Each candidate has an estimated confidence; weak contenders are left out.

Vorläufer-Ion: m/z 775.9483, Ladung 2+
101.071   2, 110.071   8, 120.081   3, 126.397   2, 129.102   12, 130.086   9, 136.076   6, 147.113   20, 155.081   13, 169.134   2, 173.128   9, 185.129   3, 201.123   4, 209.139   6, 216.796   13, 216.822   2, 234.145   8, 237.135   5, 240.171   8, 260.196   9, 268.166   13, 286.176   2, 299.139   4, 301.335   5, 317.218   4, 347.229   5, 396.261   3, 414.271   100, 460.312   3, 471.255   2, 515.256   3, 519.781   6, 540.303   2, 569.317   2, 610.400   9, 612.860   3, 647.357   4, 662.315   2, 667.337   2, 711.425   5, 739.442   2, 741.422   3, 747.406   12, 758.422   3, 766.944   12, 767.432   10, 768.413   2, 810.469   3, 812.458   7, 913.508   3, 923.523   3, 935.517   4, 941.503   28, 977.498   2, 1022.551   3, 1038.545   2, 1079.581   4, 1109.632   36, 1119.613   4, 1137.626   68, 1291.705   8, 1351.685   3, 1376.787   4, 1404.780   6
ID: ETQRLLAEPVPGIK
Chance of being right: 99%
PTMs: none
Monoisotopic mass: 1549.8828 Da
Matched intensity: 72%
Bonds covered: 10 of 13
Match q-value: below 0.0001
Taxon: Mus musculus
Precursor neutral mass: 1549.882 Da
Stretches of unproven order: T2-R4
What each peak is: 101.07 -> imm. Q, 129.10 -> y1-H2O, 130.09 -> y1-NH3, 147.11 -> y1, 155.08 -> int. PG, 185.13 -> int. LA, 260.20 -> y2, 268.17 -> int. PGI, 317.22 -> y3, 396.26 -> y4-H2O, 414.27 -> y4, 471.26 -> b8++, 515.26 -> b4, 519.78 -> b9++, 569.32 -> b10++, 711.43 -> y13++, 741.42 -> b6, 766.94 -> prec-H2O++, 767.43 -> prec-NH3++, 810.47 -> y8, 812.46 -> b7, 913.51 -> a8, 941.50 -> b8, 1109.63 -> a10, 1119.61 -> b10-H2O, 1137.63 -> b10, 1291.71 -> b12, 1376.79 -> a13, 1404.78 -> b13

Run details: The sample was prepared from Mus musculus. Sample conditions: strain: C57BL/10J; extract: SDS lysate, MED FASP LysC and trypsin digest. Peptides were generated by digestion with trypsin. Mass spectrometer Q Exactive HF, fragmentation HCD.